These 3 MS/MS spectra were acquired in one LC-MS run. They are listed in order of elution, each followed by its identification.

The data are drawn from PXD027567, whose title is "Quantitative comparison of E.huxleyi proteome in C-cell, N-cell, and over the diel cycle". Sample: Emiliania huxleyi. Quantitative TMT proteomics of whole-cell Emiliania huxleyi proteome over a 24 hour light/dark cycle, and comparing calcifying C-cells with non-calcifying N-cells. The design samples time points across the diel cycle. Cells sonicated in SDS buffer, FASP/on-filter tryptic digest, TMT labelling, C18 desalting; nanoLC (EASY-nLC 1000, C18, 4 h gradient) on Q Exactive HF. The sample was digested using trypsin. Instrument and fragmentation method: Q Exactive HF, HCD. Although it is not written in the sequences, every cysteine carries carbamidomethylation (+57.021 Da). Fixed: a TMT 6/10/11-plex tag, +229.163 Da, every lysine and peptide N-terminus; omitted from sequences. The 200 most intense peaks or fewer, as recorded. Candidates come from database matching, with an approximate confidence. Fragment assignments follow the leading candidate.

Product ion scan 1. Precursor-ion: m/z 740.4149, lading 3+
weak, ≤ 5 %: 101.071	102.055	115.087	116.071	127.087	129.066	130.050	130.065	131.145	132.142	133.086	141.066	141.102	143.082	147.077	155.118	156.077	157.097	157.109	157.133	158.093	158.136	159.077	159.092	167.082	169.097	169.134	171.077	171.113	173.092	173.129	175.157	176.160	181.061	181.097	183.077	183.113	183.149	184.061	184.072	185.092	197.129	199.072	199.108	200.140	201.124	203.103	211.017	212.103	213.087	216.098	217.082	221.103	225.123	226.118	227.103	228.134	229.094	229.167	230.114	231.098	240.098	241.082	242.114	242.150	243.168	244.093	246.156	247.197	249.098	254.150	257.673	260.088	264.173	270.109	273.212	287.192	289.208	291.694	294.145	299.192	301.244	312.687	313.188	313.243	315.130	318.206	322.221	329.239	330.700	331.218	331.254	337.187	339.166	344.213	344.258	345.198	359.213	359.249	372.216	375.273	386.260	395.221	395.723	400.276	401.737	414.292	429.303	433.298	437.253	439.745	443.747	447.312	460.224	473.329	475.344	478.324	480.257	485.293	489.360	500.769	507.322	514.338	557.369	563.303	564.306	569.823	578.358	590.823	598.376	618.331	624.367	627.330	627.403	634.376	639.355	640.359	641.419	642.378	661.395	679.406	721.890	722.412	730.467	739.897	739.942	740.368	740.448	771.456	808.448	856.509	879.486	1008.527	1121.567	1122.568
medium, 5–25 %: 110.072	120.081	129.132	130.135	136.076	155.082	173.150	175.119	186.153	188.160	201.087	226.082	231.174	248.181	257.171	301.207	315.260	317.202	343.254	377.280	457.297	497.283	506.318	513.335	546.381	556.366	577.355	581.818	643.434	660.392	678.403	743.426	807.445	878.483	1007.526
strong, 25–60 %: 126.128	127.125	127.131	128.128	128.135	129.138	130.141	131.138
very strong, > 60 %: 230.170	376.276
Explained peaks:
376.276: y1
513.335: y2
257.171: y2(2+)
642.378: y3
743.426: y4
372.216: y4(2+)
856.509: y5
343.254: b1
506.318: b2
577.355: b3
678.403: b4
807.445: b5
878.483: b6
1007.526: b7
1121.567: b8
359.249: y1-NH3
624.367: y3-H2O
312.687: y3-H2O(2+)
660.392: b4-H2O
315.260: a1
478.324: a2
315.130: int AEN
101.071: Imm-Q
102.055: Imm-E
110.072: Imm-H
136.076: Imm-Y
230.170: cleaved tag
126.128: reporter
127.125: reporter
127.131: reporter
128.128: reporter
128.135: reporter
129.132: reporter
129.138: reporter
130.135: reporter
130.141: reporter
131.138: reporter
131.145: reporter
132.142: reporter+i
231.174: cleaved tag+i
257.673: y2(2+)+i
313.188: y3-H2O(2+)+i
344.258: b1+i
377.280: y1+i
507.322: b2+i
514.338: y2+i
578.358: b3+i
661.395: b4-H2O+i
679.406: b4+i
808.448: b5+i
879.486: b6+i
1008.527: b7+i
1122.568: b8+i
First choice: LYATEAENLQITEHK picked at isotope +1
Probability: 99%
From protein: ER membrane protein complex subunit 3 (EMIHUDRAFT_432867, R1BJ55)
Protein's organism: Emiliania huxleyi

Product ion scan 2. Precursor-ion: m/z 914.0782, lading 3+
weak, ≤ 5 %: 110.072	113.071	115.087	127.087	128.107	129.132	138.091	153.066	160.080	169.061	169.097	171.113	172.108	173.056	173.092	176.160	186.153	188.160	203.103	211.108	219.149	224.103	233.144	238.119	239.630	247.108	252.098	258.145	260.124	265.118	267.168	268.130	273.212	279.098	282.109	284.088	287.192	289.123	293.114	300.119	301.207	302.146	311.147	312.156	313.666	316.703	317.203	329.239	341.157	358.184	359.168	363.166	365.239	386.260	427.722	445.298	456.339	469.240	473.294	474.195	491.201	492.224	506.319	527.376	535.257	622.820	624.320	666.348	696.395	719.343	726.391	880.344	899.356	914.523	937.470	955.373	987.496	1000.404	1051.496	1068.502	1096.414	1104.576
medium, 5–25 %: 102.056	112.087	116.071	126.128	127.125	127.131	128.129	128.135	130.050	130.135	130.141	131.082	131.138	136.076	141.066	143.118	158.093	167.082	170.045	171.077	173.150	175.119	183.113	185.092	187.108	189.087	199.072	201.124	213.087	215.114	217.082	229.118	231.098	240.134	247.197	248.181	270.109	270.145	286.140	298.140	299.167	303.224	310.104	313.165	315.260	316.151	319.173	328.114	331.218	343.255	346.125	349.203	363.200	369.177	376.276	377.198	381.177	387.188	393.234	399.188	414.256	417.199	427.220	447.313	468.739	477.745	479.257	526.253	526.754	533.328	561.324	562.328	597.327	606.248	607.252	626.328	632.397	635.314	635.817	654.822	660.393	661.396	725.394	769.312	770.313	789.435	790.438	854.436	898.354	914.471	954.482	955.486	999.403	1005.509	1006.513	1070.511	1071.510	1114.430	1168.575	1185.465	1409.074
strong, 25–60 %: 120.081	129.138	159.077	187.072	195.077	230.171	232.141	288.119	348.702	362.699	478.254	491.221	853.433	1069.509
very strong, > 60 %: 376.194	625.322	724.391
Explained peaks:
175.119: y1
232.141: y2
319.173: y3
376.194: y4
491.221: y5
606.248: y6
769.312: y7
898.354: y8
999.403: y9
1114.430: y10
1185.465: y11
331.218: b1
478.254: b2
625.322: b3
724.391: b4
853.433: b5
954.482: b6
1069.509: b7
1168.575: b8
158.093: y1-NH3
215.114: y2-NH3
302.146: y3-NH3
358.184: y4-H2O
359.168: y4-NH3
474.195: y5-NH3
880.344: y8-H2O
491.201: y9-H2O(2+)
1096.414: y10-H2O
414.256: b2-CH4SO
561.324: b3-CH4SO
660.393: b4-CH4SO
789.435: b5-CH4SO
1005.509: b7-CH4SO
1051.496: b7-H2O
1104.576: b8-CH4SO
303.224: a1
597.327: a3
696.395: a4
131.082: int TG-CO
141.066: int TG-H2O
143.118: int VA-CO
159.077: int TG
169.061: int GE-H2O
171.113: int VA
173.056: int DG
183.113: int VT-H2O
187.072: int GE
189.087: int TD-CO
199.072: int TD-H2O
201.124: int VT
203.103: int ET-CO
211.108: int VE-H2O
213.087: int ET-H2O
217.082: int TD
229.118: int VE
231.098: int ET
240.134: int VTG-H2O
258.145: int VTG
265.118: int EY-CO
268.130: int GEV-H2O
270.109: int TGE-H2O
279.098: int YD
286.140: int GEV
288.119: int TGE
293.114: int EY
298.140: int TDV-H2O
316.151: int TDV
328.114: int ETD-H2O
346.125: int ETD
387.188: int VTGE
417.199: int TDVT
102.056: Imm-E
112.087: Imm-R-NH3
120.081: Imm-F
136.076: Imm-Y
230.171: cleaved tag
126.128: reporter
127.125: reporter
127.131: reporter
128.129: reporter
128.135: reporter
129.132: reporter
129.138: reporter
130.135: reporter
130.141: reporter
131.138: reporter
160.080: int TG+i
233.144: y2+i
289.123: int TGE+i
377.198: y4+i
479.257: b2+i
492.224: y5+i
562.328: b3-CH4SO+i
607.252: y6+i
626.328: b3+i
661.396: b4-CH4SO+i
725.394: b4+i
726.391: b4+2i
770.313: y7+i
790.438: b5-CH4SO+i
854.436: b5+i
899.356: y8+i
955.486: b6+i
1000.404: y9+i
1006.513: b7-CH4SO+i
1070.511: b7+i
1071.510: b7+2i
First choice: TM(ox)FVETDVTGEVADTEYDDGSGR picked at isotope +1
Probability: 99%

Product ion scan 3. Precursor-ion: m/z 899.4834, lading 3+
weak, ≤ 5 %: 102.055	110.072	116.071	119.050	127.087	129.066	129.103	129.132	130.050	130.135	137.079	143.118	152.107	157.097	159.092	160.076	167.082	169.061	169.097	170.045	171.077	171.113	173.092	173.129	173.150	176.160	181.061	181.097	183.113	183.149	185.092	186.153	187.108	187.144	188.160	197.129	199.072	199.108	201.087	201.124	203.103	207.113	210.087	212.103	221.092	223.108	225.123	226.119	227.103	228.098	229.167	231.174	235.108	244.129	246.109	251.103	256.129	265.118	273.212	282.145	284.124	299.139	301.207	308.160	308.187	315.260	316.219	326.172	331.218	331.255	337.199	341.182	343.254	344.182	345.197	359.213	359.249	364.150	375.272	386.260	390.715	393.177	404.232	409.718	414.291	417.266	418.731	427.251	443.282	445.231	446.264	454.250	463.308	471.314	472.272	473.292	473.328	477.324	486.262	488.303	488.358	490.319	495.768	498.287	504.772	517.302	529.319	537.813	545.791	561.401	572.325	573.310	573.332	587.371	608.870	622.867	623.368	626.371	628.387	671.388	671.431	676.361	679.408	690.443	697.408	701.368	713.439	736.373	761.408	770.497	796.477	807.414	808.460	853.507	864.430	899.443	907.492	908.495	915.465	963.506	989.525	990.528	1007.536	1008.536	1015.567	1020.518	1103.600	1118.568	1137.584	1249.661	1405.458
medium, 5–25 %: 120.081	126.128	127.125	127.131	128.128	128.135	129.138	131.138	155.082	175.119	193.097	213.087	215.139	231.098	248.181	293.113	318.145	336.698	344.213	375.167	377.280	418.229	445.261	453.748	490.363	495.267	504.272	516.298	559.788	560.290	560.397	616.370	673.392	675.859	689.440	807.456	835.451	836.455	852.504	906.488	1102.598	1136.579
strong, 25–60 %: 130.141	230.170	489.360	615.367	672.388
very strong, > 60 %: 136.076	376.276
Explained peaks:
376.276: y1
489.360: y2
560.397: y3
689.440: y4
852.504: y5
1015.567: y6
1102.598: y7
344.213: b1
445.261: b2
516.298: b3
615.367: b4
672.388: b5
835.451: b6
906.488: b7
1007.536: b8
1136.579: b9
1249.661: b10
359.249: y1-NH3
671.431: y4-H2O
427.251: b2-H2O
498.287: b3-H2O
989.525: b8-H2O
1118.568: b9-H2O
316.219: a1
417.266: a2
488.303: a3
587.371: a4
807.456: a6
129.103: int VG-CO
143.118: int AV-CO
155.082: int TA-H2O
157.097: int VG
169.097: int VS-H2O
171.113: int AV
173.092: int TA
187.108: int VS
187.144: int LT-CO
193.097: int GY-CO
197.129: int LT-H2O
201.087: int EA
203.103: int TE-CO
207.113: int YA-CO
213.087: int TE-H2O
215.139: int LT
221.092: int GY
223.108: int SY-CO
226.119: int SGV-H2O
228.098: int TSG-H2O
231.098: int TE
235.108: int YA
244.129: int SGV
246.109: int TSG
251.103: int SY
265.118: int YE-CO
293.113: int YE
326.172: int TEL-H2O
344.182: int TEL
364.150: int YEA
393.177: int GYAT
445.231: int TELT
102.055: Imm-E
136.076: Imm-Y
230.170: cleaved tag
126.128: reporter
127.125: reporter
127.131: reporter
128.128: reporter
128.135: reporter
129.132: reporter
129.138: reporter
130.135: reporter
130.141: reporter
131.138: reporter
137.079: Imm-Y+i
231.174: cleaved tag+i
377.280: y1+i
446.264: b2+i
490.363: y2+i
517.302: b3+i
561.401: y3+i
616.370: b4+i
673.392: b5+i
690.443: y4+i
808.460: a6+i
836.455: b6+i
853.507: y5+i
907.492: b7+i
908.495: b7+2i
990.528: b8-H2O+i
1008.536: b8+i
1103.600: y7+i
1137.584: b9+i
First choice: NTAVGYATELTSGVSYYEAIK picked at isotope +1
Probability: 99%